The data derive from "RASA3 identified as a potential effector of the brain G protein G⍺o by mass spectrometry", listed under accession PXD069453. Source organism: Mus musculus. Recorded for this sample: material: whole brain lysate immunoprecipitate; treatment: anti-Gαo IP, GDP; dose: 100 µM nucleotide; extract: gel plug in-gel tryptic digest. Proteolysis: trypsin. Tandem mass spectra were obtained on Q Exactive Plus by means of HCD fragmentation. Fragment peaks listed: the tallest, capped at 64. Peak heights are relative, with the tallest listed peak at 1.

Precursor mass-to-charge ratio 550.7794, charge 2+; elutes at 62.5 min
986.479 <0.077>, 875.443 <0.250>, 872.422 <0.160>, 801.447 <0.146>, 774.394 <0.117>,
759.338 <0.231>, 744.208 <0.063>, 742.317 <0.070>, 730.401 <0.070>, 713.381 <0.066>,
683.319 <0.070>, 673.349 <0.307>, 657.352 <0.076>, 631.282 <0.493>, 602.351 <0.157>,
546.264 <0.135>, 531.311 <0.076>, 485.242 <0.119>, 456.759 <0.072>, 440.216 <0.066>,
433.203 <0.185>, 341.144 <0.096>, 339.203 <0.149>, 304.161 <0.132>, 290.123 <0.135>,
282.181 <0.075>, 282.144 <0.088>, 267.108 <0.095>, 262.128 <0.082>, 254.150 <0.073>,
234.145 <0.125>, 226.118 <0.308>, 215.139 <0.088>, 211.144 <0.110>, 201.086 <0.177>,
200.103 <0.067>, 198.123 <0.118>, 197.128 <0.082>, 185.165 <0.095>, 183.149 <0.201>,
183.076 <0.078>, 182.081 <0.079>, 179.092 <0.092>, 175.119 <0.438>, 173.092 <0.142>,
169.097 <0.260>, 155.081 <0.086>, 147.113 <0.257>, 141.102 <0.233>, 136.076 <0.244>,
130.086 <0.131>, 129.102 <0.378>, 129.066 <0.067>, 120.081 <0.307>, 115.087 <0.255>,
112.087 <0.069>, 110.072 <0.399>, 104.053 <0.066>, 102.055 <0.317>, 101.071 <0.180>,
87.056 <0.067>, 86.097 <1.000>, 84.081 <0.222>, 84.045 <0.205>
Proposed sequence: PQTTPENVSK (confidence 90%)
Mods: none; Calculated mass: 1099.5510 Da; Precursor error: -6.1 ppm; Backbone bonds with an ion: 5 of 9; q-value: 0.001; Source protein: [F-actin]-monooxygenase MICAL3 (Mical3, Q8CJ19); Residues: 449-458; Taxon: Mus musculus; Neutral mass: 1099.544 Da; Stretches of unproven order: P1-Q2, P5-V8
Explained peaks:
  84.05 immonium E-H2O
  84.08 immonium K-NH3
  87.06 immonium N
  101.07 immonium Q
  102.06 immonium E
  129.10 y1-H2O
  130.09 y1-NH3
  147.11 y1
  198.12 a2
  226.12 b2
  234.15 y2
  673.35 y6
  774.39 y7
  875.44 y8
  986.48 y9-NH3